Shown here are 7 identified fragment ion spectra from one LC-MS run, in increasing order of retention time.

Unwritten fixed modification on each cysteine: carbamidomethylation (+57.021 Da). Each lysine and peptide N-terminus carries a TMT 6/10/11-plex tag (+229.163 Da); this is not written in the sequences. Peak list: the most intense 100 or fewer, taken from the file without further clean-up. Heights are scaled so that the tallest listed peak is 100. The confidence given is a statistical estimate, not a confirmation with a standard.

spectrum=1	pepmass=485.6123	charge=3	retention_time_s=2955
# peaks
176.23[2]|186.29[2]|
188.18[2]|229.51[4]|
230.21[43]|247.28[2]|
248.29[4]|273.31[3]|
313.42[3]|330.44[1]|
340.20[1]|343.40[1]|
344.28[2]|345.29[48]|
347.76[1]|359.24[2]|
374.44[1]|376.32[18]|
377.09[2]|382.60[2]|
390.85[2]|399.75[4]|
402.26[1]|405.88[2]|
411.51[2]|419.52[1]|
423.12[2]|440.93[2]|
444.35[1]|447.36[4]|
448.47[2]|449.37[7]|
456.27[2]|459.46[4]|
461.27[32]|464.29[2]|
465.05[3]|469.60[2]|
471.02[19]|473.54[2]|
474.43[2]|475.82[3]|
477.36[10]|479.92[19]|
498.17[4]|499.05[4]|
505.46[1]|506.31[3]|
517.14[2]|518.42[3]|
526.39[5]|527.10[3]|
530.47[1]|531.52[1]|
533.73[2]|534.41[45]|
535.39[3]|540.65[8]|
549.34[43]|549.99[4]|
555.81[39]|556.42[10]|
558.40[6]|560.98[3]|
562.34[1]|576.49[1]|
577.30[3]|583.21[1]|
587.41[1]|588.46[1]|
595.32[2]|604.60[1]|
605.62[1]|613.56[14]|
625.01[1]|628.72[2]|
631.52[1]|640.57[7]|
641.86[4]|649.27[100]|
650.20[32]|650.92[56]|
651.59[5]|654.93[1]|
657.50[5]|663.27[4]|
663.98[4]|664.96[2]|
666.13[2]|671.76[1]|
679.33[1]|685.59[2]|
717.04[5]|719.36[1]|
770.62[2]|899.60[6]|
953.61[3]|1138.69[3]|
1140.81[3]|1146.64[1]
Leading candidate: DVNVIEGTK with a sodium ion in place of a proton (+21.982 Da); the site is not settled - probable
Organism: Mus musculus
Fragment matches: 345.29 b1, 534.41 y3, 555.81 y8^2, 461.27 b6^2, 479.92 precursor-18^3, 376.32 y1, 477.36 y2, 540.65 b8^2, 449.37 y6^2, 558.40 b3, 657.50 b4, 399.75 y5^2, 459.46 y2-18, 506.31 y7^2, 535.39 y3 13C, 770.62 b5

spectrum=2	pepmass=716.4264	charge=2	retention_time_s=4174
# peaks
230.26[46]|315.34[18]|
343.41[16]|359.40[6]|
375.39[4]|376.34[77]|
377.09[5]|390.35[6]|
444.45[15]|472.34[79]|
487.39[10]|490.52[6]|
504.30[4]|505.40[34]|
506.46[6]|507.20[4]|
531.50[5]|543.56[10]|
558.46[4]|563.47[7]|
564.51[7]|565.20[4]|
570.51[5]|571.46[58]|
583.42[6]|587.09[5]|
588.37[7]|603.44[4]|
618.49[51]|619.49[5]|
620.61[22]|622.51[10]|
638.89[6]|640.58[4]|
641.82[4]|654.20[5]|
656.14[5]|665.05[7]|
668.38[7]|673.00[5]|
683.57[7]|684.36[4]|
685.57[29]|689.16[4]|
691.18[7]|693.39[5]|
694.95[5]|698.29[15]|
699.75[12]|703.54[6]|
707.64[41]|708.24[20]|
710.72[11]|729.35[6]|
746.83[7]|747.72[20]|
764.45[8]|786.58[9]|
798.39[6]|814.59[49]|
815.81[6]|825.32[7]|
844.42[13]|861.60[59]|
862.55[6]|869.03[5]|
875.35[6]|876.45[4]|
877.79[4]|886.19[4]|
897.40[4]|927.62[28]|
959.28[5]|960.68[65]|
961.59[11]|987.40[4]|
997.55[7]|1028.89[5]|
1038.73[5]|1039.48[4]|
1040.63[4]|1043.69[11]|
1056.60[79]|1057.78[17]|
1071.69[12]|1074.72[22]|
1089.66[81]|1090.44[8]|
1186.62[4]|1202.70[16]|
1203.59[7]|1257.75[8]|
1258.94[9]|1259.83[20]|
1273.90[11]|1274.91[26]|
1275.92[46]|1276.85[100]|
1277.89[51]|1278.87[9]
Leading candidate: LEVNELEK - secure
PTMs: only the fixed ones; Molecular formula: C58[13C]8H112N12[15N]2O20; Mass error: -0.3 ppm; Explained intensity: 55%; Bond coverage: 7 of 7; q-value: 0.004; Organism: Mus musculus; Peptide ends: one end was not made by the enzyme; Order taken from the database: none
Fragment matches: 1089.66 y7, 1056.60 b7, 472.34 b2, 376.34 y1, 960.68 y6, 861.60 y5, 571.46 b3, 618.49 y3, 814.59 b5, 707.64 precursor-18^2, 505.40 y2, 685.57 b4, 927.62 b6, 747.72 y4, 315.34 a1, 1057.78 b7 13C, 343.41 b1, 444.45 a2, 1071.69 y7-18, 961.59 y6 13C, 543.56 a3, 487.39 y2-18, 786.58 a5, 668.38 b4-17, 359.40 y1-17, 862.55 y5 13C, 506.46 y2 13C, 619.49 y3 13C, 1038.73 b7-18

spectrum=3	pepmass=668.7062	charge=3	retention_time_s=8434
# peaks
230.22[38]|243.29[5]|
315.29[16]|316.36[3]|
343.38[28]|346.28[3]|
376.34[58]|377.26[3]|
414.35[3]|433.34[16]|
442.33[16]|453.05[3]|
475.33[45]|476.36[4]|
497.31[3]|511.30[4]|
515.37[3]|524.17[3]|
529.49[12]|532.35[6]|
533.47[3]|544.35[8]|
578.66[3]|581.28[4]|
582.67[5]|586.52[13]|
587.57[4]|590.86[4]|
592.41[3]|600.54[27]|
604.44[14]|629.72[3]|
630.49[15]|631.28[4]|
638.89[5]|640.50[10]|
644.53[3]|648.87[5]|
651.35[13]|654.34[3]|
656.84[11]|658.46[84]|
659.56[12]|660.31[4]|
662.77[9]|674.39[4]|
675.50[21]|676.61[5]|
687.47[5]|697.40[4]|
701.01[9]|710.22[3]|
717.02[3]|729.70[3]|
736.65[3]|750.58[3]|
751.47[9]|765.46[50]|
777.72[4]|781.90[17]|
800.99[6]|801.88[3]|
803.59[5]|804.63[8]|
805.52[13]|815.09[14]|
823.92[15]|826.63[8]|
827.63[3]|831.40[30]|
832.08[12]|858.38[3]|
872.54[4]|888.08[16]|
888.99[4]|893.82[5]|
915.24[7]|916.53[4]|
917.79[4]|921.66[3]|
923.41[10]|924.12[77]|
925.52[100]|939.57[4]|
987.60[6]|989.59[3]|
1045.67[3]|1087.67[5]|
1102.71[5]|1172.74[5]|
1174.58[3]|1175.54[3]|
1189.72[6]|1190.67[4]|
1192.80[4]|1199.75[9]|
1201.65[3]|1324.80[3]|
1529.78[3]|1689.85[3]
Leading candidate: LVSEFPYIEAEVK, carrying a sodium ion in place of a proton (+21.982 Da) at an undetermined site - probable
Organism: Mus musculus
Fragment matches: 658.46 y4-17, 376.34 y1, 765.46 b11^2, 475.33 y2, 831.40 y12^2, 343.38 b1, 675.50 y4, 781.90 y11^2, 315.29 a1, 442.33 b2, 815.09 b12^2, 604.44 y3, 586.52 y3-18, 529.49 b3, 659.56 y4-17 13C, 701.01 b10^2, 804.63 y5, 544.35 b7^2, 676.61 y4 13C, 1087.67 b7, 511.30 b3-18, 476.36 y2 13C, 587.57 y3-18 13C, 917.79 y6, 377.26 y1 13C, 1324.80 y9, 1529.78 b11

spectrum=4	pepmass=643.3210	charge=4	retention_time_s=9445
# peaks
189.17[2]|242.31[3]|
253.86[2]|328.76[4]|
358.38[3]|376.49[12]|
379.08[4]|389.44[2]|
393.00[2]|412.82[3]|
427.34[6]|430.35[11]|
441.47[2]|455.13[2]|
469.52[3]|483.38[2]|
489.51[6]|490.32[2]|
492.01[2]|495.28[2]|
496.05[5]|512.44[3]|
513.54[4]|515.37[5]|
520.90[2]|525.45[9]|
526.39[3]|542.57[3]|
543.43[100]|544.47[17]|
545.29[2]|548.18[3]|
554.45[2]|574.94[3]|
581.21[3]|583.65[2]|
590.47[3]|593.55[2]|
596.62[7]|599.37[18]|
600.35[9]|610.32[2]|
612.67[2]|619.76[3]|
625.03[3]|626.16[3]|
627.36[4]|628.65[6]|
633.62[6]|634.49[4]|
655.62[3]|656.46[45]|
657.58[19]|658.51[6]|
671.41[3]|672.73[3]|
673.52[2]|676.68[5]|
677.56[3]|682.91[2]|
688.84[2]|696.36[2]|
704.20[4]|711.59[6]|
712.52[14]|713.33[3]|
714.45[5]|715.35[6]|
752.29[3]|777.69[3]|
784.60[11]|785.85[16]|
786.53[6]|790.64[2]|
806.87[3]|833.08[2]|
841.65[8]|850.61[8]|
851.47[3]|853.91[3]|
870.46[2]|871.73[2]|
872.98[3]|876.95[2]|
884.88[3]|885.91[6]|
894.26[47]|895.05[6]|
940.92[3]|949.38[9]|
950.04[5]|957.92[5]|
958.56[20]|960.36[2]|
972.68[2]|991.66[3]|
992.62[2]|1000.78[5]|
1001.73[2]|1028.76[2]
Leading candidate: ISLLQSEFPQAVYIDSYSSR with a calcium ion in place of two protons (+37.947 Da) (unlocalised) - probable
Organism: Mus musculus
Fragment matches: 543.43 b3, 894.26 y15^2, 656.46 b4, 657.58 b4 13C, 599.37 y5, 544.47 b3 13C, 785.85 y13^2, 712.52 y12^2, 430.35 b2, 784.60 b5, 525.45 b3-18, 600.35 y5 13C, 949.38 y16-17^2 or y16-18^2, 850.61 y14^2, 957.92 y16^2, 526.39 b3-18 13C, 752.29 y6, 495.28 y4-17

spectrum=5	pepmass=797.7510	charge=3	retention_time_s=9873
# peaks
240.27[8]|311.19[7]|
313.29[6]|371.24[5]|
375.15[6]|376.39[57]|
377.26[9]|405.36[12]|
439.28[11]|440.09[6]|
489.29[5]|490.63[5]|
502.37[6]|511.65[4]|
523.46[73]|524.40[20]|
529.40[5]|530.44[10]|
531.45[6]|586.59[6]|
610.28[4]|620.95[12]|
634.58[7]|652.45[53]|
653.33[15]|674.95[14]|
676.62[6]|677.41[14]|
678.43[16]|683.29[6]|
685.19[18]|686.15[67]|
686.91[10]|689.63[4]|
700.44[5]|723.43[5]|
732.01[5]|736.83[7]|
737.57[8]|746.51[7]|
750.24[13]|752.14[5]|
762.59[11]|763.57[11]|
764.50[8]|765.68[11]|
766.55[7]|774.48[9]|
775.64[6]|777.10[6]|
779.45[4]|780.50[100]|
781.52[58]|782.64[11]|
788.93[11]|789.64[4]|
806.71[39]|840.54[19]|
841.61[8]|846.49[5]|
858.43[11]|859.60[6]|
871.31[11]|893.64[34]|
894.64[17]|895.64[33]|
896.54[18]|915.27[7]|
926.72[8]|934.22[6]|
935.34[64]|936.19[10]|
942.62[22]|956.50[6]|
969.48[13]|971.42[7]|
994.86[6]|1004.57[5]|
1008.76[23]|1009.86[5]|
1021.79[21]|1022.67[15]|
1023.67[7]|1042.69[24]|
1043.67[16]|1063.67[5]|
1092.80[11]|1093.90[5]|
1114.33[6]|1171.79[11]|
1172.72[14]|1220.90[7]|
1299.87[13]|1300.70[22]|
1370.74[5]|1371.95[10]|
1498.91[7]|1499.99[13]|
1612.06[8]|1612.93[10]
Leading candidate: SNVFSMFEQAQIQEFK - secure
PTMs: only the fixed ones; Molecular formula: C103[13C]8H169N23[15N]2O31S; Mass error: -1.4 ppm; Explained intensity: 63%; Bond coverage: 12 of 15; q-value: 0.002; Organism: Mus musculus; Peptide ends: one end was not made by the enzyme; Order taken from the database: S1-V3, S5-M6
Fragment matches: 780.50 y4, 523.46 y2, 686.15 b10^2, 935.34 b14^2, 781.52 y4 13C, 376.39 y1, 652.45 y3, 806.71 b12^2, 893.64 y5, 895.64 b6, 1042.69 b7, 1008.76 b15^2, 1021.79 y6, 524.40 y2 13C, 896.54 b6 13C, 894.64 y5 13C, 1043.67 b7 13C, 1022.67 y6 13C, 653.33 y3 13C, 677.41 b4, 750.24 b11^2, 1299.87 b9, 1092.80 y7, 763.57 y4-17, 1171.79 b8, 858.43 y12^2, 762.59 y4-18, 530.44 b3, 377.26 y1 13C, 746.51 b5-18, 1220.90 y8, 1498.91 b11, 502.37 a3, 586.59 b8^2, 1370.74 b10, 1093.90 y7 13C

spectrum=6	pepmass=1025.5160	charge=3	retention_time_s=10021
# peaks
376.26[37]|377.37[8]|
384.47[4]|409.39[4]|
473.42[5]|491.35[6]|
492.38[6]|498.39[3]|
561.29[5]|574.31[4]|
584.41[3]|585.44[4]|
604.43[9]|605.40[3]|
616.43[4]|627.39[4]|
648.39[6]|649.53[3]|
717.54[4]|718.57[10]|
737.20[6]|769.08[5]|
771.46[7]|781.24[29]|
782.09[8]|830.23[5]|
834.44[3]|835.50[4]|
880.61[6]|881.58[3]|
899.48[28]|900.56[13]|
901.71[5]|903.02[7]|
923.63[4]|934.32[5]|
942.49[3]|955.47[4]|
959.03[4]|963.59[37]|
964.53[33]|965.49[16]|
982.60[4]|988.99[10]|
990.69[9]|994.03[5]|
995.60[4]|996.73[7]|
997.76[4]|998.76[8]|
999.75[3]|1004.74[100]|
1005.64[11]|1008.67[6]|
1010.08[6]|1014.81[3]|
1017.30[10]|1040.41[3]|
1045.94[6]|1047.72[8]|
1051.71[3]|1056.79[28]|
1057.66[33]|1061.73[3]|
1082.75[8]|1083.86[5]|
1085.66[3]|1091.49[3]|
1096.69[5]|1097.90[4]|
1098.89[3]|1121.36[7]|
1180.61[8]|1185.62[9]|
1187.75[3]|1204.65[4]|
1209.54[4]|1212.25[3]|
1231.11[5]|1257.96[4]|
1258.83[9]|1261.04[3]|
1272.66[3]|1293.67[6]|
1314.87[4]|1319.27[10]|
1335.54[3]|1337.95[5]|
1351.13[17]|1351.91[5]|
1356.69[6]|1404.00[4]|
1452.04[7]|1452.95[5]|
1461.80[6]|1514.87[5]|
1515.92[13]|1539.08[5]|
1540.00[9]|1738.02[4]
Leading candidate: AM[Oxidation]LSWEPPLEDGGSEITNYIIDK + a sodium ion in place of a proton (+21.982 Da) (site open) - probable
Organism: Mus musculus
Fragment matches: 376.26 y1, 963.59 b6, 1056.79 y17^2, 990.69 b16^2, 604.43 y3, 377.37 y1 13C, 903.02 y14^2, 880.61 y5, 648.39 b4, 491.35 y2, 561.29 b3, 1738.02 b14, 717.54 y4, 881.58 y5 13C, 834.44 b5, 605.40 y3 13C, 649.53 b4 13C

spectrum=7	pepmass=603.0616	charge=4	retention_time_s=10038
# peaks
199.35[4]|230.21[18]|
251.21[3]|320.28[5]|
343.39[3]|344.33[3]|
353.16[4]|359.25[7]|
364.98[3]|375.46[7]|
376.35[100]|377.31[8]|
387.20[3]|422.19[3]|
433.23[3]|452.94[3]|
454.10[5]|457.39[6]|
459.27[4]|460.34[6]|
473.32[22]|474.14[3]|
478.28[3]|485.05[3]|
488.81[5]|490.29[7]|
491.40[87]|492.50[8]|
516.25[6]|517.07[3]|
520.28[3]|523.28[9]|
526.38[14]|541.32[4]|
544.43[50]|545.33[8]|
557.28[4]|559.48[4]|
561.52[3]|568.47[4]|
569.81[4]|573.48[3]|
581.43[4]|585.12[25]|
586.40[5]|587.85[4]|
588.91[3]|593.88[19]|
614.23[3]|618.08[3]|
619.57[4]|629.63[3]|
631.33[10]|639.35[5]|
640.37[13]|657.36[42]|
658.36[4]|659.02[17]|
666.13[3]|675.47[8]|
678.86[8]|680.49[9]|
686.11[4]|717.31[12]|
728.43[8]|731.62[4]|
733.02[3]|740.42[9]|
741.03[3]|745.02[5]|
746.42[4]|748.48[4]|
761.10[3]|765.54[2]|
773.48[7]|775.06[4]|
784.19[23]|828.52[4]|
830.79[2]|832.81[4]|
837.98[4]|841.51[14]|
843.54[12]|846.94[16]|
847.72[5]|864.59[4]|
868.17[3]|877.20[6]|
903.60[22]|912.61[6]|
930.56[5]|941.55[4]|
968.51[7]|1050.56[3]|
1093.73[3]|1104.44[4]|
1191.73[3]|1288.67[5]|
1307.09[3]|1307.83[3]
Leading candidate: LGGSLADSYLDEGFLLDK and a calcium ion in place of two protons (+37.947 Da), position not fixed by the fragments - probable
Organism: Mus musculus
Fragment matches: 376.35 y1, 491.40 y2, 544.43 b4, 657.36 b5, 784.19 y11^2, 903.60 b15^2 or y6-18, 473.32 y2-18, 659.02 y9^2, 846.94 b14^2, 526.38 b4-18, 841.51 y12^2, 843.54 b7, 680.49 b11^2, 740.42 y10^2, 545.33 b4 13C, 492.50 y2 13C, 728.43 b6, 377.31 y1 13C, 457.39 b3, 930.56 b8, 586.40 y3-18, 864.59 y5, 658.36 b5 13C, 474.14 y2-18 13C, 343.39 b1, 1093.73 b9

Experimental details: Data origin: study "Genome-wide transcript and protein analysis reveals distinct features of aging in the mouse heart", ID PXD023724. Species of origin: Mus musculus. Cross-sectional aging study of hearts from genetically diverse Diversity Outbred mice at 6, 12 and 18 months of age, combining transcriptome and TMT proteome data to find age-related changes and genetic loci modulating them. Ten mice of mixed age and sex were labelled per TMT 10-plex batch, and each batch was fractionated. Conditions of this sample: strain: Diversity Outbred; material: heart; mixed in run: 10 mice of ages 6, 12 and 18 months, both sexes. Digestion: trypsin. Acquisition: CID on Orbitrap Fusion. Fragment m/z values are accurate only to about 0.5.